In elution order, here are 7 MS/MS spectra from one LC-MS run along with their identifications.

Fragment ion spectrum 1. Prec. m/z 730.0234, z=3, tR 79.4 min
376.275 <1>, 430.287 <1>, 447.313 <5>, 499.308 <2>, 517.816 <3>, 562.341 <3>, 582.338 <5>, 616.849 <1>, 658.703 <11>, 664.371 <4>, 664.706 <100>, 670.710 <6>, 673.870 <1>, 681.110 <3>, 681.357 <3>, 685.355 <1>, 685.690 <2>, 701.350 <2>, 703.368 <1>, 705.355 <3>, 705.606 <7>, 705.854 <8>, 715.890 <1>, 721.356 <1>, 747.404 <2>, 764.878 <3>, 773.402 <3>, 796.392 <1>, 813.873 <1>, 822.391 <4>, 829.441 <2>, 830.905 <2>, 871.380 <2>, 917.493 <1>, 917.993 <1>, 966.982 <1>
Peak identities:
y_2	447.313
y_6^2	582.338
b_10-H3PO4^2	822.391
y_3	562.341
b_9-H3PO4^2	764.878
y_5^2	517.816
y_10-H3PO4^2	830.905
y_9-H3PO4^2	747.404
b_3-H3PO4	499.308
b_10^2	871.380
y_7-H3PO4^2	616.849
y_1	376.275
b_9^2	813.873
b_2	430.287
y_9^2	796.392
y_8-H3PO4^2	673.870
Peptide call: (tmt)-SIS(ph)FNS(ph)EK(tmt)DDAK(tmt)
Probability: 0.98
Other possibilities: -
Mass error: +0.6 ppm; Order not shown by the fragments: S1-I2, F4-S6, K8-D9

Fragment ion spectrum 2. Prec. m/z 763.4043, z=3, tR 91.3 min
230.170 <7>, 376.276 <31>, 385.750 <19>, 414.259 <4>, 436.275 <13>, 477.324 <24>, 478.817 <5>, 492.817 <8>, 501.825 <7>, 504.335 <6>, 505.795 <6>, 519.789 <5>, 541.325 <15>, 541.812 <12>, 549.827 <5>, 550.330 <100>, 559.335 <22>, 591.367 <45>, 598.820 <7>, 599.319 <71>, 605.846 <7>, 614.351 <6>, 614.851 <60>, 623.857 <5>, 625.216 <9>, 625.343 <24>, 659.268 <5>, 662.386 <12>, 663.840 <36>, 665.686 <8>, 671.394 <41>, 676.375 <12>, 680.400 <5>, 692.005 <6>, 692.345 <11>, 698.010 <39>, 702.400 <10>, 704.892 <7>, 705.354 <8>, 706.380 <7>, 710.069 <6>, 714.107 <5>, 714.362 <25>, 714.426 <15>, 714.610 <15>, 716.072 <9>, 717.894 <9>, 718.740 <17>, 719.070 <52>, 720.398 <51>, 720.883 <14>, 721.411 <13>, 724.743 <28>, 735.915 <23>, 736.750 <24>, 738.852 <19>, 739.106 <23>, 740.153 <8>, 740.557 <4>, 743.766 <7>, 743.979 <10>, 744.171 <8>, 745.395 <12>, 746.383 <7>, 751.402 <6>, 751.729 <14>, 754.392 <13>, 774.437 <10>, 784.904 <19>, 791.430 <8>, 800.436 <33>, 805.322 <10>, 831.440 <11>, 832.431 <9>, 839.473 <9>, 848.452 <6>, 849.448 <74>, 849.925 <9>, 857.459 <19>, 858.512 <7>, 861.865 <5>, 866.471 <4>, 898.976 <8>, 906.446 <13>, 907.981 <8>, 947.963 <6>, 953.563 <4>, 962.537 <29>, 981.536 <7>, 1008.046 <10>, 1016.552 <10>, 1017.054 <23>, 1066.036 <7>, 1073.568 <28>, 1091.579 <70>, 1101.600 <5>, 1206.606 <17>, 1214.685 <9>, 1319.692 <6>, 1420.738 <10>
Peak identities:
b_6-H3PO4^2	550.330
y_5	849.448
b_6^2	599.319
y_7	1091.579
b_7-H3PO4^2	614.851
y_3	591.367
b_8-H3PO4^2	671.394
b_7^2	663.840
b_10-H3PO4^2	800.436
y_1	376.276
y_6	962.537
y_7-H2O	1073.568
y_2	477.324
b_9-H3PO4^2	735.915
b_11-H3PO4^2	857.459
b_9^2	784.904
b_3-H3PO4^2	385.750
y_8	1206.606
b_11^2	906.446
b_4-H3PO4^2	436.275
y_5-H2O	831.440
y_4-H2O	702.400
y_10	1420.738
y_5-NH3	832.431
b_12-H3PO4^2	907.981
b_5-H3PO4^2	492.817
tag ion	230.170
b_12-H2O^2	947.963
y_9	1319.692
Peptide call: (tmt)-K(tmt)NS(ph)TLDEIEENTK(tmt)
Probability: 0.98
Other possibilities: -
Mass error: -0.3 ppm; Order not shown by the fragments: K1-S3

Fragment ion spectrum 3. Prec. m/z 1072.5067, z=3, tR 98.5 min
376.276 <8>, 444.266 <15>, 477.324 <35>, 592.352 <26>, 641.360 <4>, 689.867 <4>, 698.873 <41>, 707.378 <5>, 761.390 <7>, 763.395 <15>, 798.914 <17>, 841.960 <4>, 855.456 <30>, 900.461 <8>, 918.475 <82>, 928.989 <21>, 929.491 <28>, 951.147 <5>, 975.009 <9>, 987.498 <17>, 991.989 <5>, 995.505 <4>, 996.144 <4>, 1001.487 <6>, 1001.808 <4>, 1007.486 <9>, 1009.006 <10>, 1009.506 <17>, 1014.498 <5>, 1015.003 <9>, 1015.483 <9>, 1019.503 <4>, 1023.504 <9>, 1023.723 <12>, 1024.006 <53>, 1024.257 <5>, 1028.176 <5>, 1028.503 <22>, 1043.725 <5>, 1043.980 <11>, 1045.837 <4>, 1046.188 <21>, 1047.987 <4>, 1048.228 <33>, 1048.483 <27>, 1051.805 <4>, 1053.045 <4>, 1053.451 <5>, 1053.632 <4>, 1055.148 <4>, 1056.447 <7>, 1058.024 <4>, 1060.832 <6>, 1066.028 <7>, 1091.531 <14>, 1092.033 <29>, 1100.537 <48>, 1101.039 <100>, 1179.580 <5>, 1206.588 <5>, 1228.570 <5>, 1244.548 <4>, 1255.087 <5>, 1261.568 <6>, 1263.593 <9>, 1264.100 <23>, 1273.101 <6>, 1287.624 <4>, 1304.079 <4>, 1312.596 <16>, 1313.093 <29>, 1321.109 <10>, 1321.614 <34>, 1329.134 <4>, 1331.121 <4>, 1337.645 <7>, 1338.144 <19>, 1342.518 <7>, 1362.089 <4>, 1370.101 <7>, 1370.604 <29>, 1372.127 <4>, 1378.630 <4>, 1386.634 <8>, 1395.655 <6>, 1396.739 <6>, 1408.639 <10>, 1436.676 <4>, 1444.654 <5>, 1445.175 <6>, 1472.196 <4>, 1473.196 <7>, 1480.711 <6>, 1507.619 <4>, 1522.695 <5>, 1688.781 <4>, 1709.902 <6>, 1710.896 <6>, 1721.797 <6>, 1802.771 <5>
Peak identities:
b_15-H3PO4^2 isotope	1101.039
y_6	918.475
b_15-H3PO4^2	1100.537
b_8^2	698.873
y_2	477.324
b_11^2	855.456
b_18^2 isotope	1313.093
b_12^2 isotope	929.491
y_3	592.352
b_18-H3PO4^2 isotope	1264.100
b_12^2	928.989
y_19-H3PO4^2 isotope	1338.144
y_7-H3PO4	987.498
b_13^2 isotope	1009.506
b_10^2	798.914
b_18^2	1312.596
b_9^2	763.395
b_2	444.266
b_13^2	1009.006
b_19-H3PO4^2	1321.109
y_10-H3PO4	1408.639
b_18-H3PO4^2	1263.593
y_6-H2O	900.461
y_19^2	1386.634
y_1	376.276
b_5	761.390
y_9-NH3	1342.518
b_14^2	1066.028
b_19^2	1370.101
y_19-H3PO4^2	1337.645
b_11 isotope	1710.896
b_8	1396.739
y_13-H3PO4	1721.797
y_9-H3PO4	1261.568
b_11	1709.902
y_4	707.378
b_8-H2O^2	689.867
b_7^2	641.360
b_18-NH3^2	1304.079
Peptide call: (tmt)-VDTSEYK(tmt)DEALFC(cam)NS(ph)PNDDTK(tmt)
Probability: 0.99
Other possibilities: -
Mass error: -0.1 ppm; Order not shown by the fragments: V1-D2, T3-E5, Y6-K7, P16-N17

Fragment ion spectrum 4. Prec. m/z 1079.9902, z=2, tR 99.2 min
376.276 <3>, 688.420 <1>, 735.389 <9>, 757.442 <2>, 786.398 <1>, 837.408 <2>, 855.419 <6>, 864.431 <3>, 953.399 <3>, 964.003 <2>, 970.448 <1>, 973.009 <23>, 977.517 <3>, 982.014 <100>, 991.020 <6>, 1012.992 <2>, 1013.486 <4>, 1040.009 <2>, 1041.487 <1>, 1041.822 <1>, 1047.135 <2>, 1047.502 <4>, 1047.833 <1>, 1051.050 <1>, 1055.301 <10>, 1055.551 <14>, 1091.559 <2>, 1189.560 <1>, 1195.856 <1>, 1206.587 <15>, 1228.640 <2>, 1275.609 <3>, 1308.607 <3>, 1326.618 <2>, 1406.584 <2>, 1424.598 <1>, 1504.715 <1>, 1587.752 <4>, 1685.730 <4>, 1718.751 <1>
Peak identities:
b_8	1206.587
b_4	735.389
y_5-H3PO4	855.419
b_12-H3PO4	1685.730
b_9-H3PO4	1275.609
y_1	376.276
y_5	953.399
b_5	864.431
b_6	977.517
b_7	1091.559
y_9-H3PO4	1326.618
y_9-H2O	1406.584
y_4-H3PO4	688.420
y_6-H3PO4	970.448
y_4	786.398
y_9	1424.598
b_11-H3PO4	1504.715
y_12-H3PO4	1718.751
b_8-NH3	1189.560
Peptide call: (tmt)-INYDELNDS(ph)TQT(ph)K(tmt)
Probability: 0.90
Other possibilities: (tmt)-INYDELNDS(ph)T(ph)QTK(tmt) (confidence 0.10)
Same sequence; the site is what is uncertain.
Mass error: +0.9 ppm; Order not shown by the fragments: I1-D4, T10-T12

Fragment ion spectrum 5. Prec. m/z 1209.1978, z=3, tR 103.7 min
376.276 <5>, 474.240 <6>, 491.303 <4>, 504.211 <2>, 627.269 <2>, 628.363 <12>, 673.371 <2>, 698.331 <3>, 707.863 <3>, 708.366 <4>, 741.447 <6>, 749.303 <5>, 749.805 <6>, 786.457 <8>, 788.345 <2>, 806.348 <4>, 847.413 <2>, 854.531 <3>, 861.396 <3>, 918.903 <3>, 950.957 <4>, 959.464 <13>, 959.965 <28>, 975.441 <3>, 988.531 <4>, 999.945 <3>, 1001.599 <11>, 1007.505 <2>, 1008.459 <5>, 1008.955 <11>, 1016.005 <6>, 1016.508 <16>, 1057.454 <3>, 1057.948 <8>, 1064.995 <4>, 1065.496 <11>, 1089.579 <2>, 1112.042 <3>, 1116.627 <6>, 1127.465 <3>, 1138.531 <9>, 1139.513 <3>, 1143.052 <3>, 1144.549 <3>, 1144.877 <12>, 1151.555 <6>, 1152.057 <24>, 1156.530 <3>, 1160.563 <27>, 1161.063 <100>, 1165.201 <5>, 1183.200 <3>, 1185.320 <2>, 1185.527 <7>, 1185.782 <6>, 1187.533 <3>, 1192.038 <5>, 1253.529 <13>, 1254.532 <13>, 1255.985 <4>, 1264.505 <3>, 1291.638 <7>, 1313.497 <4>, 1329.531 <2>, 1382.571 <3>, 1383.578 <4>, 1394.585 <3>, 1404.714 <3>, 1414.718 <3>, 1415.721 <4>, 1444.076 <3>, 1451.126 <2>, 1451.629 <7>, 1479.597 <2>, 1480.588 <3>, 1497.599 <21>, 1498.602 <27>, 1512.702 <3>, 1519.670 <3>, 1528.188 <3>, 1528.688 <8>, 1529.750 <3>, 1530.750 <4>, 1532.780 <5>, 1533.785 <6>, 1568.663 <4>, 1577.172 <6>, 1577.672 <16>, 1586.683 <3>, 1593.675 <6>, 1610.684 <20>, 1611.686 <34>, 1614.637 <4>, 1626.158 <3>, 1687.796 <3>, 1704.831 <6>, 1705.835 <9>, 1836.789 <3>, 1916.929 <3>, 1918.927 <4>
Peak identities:
b_11 isotope	1611.686
y_14-H3PO4^2 isotope	959.965
b_10 isotope	1498.602
b_10	1497.599
b_11	1610.684
b_8 isotope	1254.532
b_8	1253.529
y_14-H3PO4^2	959.464
y_3	628.363
y_14^2 isotope	1008.955
y_6	1001.599
b_10^2 isotope	749.805
y_7	1116.627
y_4	741.447
b_2	474.240
y_15-H3PO4^2	1016.005
b_10^2	749.303
y_14^2	1008.459
y_1	376.276
y_15^2	1064.995
y_11-H3PO4 isotope	1530.750
y_10-H3PO4 isotope	1415.721
b_9 isotope	1383.578
y_2	491.303
y_10-H3PO4^2 isotope	708.366
y_5	854.531
b_10-H2O isotope	1480.588
b_5	861.396
y_10	1512.702
y_10-H3PO4	1414.718
b_6	975.441
b_15^2	1057.454
b_4	698.331
y_11-H3PO4	1529.750
y_10-H3PO4^2	707.863
b_9	1382.571
b_10-H2O	1479.597
int PQYD	504.211
b_8^2	627.269
Peptide call: (tmt)-EDSHYNYDEDLPQYDS(ph)NDDFLIHDK(tmt)
Probability: 0.99
Other possibilities: -
Mass error: +2.9 ppm; Order not shown by the fragments: E1-D2, S3-H4, Y7-D8, P12-D15, S16-D18

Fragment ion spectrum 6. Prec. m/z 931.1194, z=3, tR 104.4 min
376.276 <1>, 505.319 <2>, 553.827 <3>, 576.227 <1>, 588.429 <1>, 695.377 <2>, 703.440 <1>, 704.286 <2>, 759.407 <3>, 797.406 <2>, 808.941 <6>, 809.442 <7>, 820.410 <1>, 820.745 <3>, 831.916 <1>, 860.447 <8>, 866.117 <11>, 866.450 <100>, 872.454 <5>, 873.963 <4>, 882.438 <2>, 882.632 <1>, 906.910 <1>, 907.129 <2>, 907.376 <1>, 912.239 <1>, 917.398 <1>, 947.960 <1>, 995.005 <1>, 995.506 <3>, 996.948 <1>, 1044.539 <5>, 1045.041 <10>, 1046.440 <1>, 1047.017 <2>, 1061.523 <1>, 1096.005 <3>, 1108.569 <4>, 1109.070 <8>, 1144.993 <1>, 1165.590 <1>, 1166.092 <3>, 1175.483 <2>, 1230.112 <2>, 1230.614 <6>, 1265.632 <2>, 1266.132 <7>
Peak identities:
b_14^2 isotope	1045.041
b_15^2 isotope	1109.070
b_10^2 isotope	809.442
b_10^2	808.941
b_14^2	1044.539
b_15^2	1108.569
b_13^2 isotope	995.506
b_9^2	759.407
b_16^2 isotope	1166.092
b_18^2	1265.632
y_6	704.286
y_10	1175.483
b_17^2	1230.112
b_8^2	695.377
y_8	917.398
b_13^2	995.005
b_16^2	1165.590
y_5	576.227
y_9	1046.440
Peptide call: (tmt)-VK(tmt)MDAEQEQVEENVQNEANE
Probability: 0.90
Other possibilities: -
Mass error: -0.7 ppm; Order not shown by the fragments: V1-E8, N19-E20

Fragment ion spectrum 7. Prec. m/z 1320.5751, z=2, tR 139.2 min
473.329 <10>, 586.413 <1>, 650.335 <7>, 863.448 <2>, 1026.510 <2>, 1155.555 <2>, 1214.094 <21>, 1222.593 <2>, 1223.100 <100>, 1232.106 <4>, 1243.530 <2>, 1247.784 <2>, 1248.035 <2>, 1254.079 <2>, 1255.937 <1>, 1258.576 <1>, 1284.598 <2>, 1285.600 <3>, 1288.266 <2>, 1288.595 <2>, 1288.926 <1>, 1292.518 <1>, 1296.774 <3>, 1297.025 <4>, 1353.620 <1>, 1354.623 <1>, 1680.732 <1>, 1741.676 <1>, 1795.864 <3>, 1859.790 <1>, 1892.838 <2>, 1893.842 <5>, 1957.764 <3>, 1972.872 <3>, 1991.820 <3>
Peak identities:
y_2	473.329
b_4	650.335
b_9 isotope	1285.600
b_8	1155.555
b_9	1284.598
b_6	863.448
y_13-H3PO4	1892.838
b_7	1026.510
y_3	586.413
b_10-H3PO4 isotope	1354.623
b_10-H3PO4	1353.620
y_8-H3PO4	1258.576
Peptide call: (tmt)-GTFDNVYEES(ph)C(cam)ES(ph)FLPK(tmt)
Probability: 0.90
Other possibilities: -
Mass error: +1.8 ppm; Order not shown by the fragments: G1-D4, N5-V6, S10-F14, P16-K17

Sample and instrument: Sample from Plasmodium falciparum 3D7. Recorded for this sample: strain: 3D7 DiCre PP7-HA:loxP; material: schizonts (saponin-lysed parasite pellet); medium: RPMI 1640 with Albumax II in human erythrocytes; extract: SMOAC phosphopeptide enrichment, basic reversed-phase fractionation; tmt channels: vehicle (DMSO) vs rapamycin-induced PP7 disruption, 5 each; fraction: fraction 4. Digestion was done with trypsin. Data were collected with CID fragmentation on Orbitrap Eclipse.